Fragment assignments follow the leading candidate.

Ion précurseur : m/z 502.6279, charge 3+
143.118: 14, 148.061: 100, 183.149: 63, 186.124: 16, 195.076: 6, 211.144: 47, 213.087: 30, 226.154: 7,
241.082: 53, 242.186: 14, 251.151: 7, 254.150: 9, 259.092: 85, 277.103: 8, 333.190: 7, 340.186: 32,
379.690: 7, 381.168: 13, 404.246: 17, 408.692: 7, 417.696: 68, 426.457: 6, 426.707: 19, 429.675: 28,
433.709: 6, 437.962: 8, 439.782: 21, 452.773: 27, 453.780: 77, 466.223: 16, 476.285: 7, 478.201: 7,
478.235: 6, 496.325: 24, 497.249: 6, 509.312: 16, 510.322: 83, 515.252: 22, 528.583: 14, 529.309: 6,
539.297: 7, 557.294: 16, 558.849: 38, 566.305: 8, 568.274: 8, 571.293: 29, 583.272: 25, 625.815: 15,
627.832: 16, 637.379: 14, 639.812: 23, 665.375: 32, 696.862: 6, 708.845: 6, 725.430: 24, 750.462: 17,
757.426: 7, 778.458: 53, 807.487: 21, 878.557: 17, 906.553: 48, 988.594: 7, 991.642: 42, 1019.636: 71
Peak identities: y1 148.06, y2 277.10, b2 242.19, b7 807.49, b7^2 404.25, b8 906.55, b8^2 453.78, b9 1019.64, b9^2 510.32, b10^2 558.85, y2-H2O 259.09, a8 878.56, a9 991.64, int(PIE) 340.19, int(PRSPQ) 566.31, int(PRSPQV) 665.38
Leading candidate: LKPRSPQVIPIEE
Confidence: firm, 99%
Alternatives: -
Modifications: none
Chemical formula: C68H116N18O20
Theoretical neutral mass: 1504.8613 Da
Precursor error: +0.4 ppm
Bond coverage: 7 of 12
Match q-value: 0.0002
Source protein: Netrin-G2 (Ntng2, Q8R4F1)
Position in protein: 397-409
Neutral mass: 1504.862 Da

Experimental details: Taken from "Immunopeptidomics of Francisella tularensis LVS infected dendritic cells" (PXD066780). Take into account that no protease digestion was applied to these peptides. MS used: Q Exactive.